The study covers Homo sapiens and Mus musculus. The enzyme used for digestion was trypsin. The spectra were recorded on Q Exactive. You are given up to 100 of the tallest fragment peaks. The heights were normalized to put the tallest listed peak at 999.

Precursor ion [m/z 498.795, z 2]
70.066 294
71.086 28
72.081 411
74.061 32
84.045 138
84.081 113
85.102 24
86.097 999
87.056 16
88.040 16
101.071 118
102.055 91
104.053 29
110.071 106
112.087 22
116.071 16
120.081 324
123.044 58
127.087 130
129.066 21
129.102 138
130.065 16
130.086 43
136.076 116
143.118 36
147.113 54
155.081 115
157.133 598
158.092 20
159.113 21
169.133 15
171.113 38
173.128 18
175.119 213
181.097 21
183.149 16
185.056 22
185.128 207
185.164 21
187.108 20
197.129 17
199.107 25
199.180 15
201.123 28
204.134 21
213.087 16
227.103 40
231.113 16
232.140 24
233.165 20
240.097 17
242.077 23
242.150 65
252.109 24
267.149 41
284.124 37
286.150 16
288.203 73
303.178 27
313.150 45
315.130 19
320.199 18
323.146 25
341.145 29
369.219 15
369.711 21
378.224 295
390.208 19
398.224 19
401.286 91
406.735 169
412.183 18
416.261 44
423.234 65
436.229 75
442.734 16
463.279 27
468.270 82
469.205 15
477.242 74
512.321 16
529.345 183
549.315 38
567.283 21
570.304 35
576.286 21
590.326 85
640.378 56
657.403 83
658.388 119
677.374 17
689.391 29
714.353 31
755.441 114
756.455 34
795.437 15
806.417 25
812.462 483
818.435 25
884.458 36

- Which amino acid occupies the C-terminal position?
  Arginine (R).

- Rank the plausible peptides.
  #1 ALGPEQLLR (near certain)

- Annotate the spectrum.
  immonium P: 70.066
immonium E-18: 84.045
immonium L/I: 86.097
immonium Q: 101.071
immonium E: 102.055
immonium R-17: 112.087
internal GP-28: 127.087
internal LG-28: 143.118
internal GP: 155.081
a2: 157.133
y1-17: 158.092
internal LG: 171.113
y1: 175.119
b2: 185.128
internal PE-28: 199.107
internal PE: 227.103
b3: 242.150
internal GPE: 284.124
y2: 288.203
y6-18^2: 369.219
y6-17^2: 369.711
y6^2: 378.224
y7-17^2: 398.224
y3: 401.286
y7^2: 406.735
internal GPEQ: 412.183
y8^2: 463.279
y4-17: 512.321
y4: 529.345
y5-18: 640.378
y5: 658.388
y6: 755.441
y7-17: 795.437
y7: 812.462

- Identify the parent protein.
  Guanine nucleotide-binding protein-like 1 (GNL1, P36915, Homo sapiens), residues 284 to 292; the same sequence is also encoded elsewhere (other genes: 1).

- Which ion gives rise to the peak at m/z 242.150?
  It is b3 at m/z 242.150: the first 3 residues (ALG), charge 1+.

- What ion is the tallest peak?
  m/z 86.097 is assigned as immonium L/I, that is, the immonium ion of leucine or isoleucine.

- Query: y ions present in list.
  y1, y2, y3, y4, y5, y6, y7 and y8.